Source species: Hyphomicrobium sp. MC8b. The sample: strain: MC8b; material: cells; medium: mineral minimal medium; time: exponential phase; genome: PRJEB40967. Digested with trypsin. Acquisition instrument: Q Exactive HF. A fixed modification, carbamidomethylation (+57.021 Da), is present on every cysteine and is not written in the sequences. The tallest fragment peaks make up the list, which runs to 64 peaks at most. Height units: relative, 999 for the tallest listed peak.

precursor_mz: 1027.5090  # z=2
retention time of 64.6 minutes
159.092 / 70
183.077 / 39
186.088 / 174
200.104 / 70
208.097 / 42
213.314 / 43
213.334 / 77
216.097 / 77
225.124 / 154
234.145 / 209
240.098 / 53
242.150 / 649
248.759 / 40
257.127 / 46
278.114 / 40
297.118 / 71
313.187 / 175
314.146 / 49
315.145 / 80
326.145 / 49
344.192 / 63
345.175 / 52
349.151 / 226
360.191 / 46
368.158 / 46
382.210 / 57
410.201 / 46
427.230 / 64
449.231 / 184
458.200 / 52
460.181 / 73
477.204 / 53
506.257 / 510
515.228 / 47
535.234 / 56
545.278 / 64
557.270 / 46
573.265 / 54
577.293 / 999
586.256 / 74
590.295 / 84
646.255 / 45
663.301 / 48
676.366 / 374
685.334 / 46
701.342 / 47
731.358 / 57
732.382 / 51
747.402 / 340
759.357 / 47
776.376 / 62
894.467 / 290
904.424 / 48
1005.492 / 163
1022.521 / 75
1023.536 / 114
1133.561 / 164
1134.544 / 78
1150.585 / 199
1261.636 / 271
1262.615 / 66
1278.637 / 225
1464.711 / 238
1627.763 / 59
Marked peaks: 159.092 (Imm-W); 186.088 (internal-AN); 200.104 (internal-QA); 216.097 (internal-SQ); 225.124 (b2-NH3+); 234.145 (y2+); 242.150 (b2+); 257.127 (internal-QQ); 278.114 (internal-NY); 313.187 (b3+); 314.146 (internal-QAN); 315.145 (internal-WQ); 344.192 (y3-H2O+); 345.175 (y3-NH3+); 349.151 (internal-ANY); 410.201 (b4-NH3+); 427.230 (b4+); 449.231 (y4+); 506.257 (y5+); 573.265 (b5-NH3+); 577.293 (y6+); 590.295 (b5+); 676.366 (y7+); 747.402 (y8+); 759.357 (b6-NH3+); 776.376 (b6+); 894.467 (y9+); 904.424 (b7+); 1005.492 (y10-NH3+); 1022.521 (y10+); 1133.561 (y11-NH3+); 1150.585 (y11+); 1261.636 (y12-NH3+); 1278.637 (y12+); 1464.711 (y13+); 1627.763 (y14+)
Best hit: LQANYWQQQFAVAGSQSK (almost certain, 99%)
Calculated monoisotopic mass: 2053.0017 Da
Precursor mass error: +0.8 ppm
Bonds covered: 14 of 17
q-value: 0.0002